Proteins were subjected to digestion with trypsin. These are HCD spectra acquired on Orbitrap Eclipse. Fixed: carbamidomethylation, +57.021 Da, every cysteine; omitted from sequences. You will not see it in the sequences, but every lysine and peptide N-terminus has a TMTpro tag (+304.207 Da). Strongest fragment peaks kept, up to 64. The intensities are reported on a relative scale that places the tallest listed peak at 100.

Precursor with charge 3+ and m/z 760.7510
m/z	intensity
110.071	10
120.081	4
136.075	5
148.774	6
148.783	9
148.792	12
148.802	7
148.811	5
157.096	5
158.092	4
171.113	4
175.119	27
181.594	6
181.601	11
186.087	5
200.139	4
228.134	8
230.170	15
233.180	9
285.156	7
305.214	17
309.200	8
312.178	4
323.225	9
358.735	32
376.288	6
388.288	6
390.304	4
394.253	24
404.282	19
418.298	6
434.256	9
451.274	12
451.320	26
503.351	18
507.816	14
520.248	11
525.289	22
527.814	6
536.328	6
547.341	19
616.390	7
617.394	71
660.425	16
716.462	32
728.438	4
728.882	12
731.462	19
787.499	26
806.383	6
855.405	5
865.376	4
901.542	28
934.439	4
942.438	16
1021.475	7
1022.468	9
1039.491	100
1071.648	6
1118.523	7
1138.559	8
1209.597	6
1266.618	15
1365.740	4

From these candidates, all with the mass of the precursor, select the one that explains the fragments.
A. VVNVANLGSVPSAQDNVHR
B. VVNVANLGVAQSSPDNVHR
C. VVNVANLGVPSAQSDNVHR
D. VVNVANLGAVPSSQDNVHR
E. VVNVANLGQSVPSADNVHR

Answer: D

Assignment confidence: confident
Matched peaks: y9 1039.491 | b3 617.394 | b4 716.462 | b6 901.542 | y1 175.119 | b5 787.499 | y4 525.289 | b1 404.282 | b2 503.351 | intact tag 305.214 | y8 942.438 | y12 1266.618 | y9++ 520.248 | H immonium 110.071 | y9-NH3 1022.468 | y10 1138.559 | internal NL 228.134 | internal NVA 285.156 | y9-H2O 1021.475 | b8 1071.648 | y11 1209.597 | a1 376.288 | y7 855.405 | internal AN 186.087 | y2 312.178 | internal NL-CO 200.139 | y1-NH3 158.092 | internal VA 171.113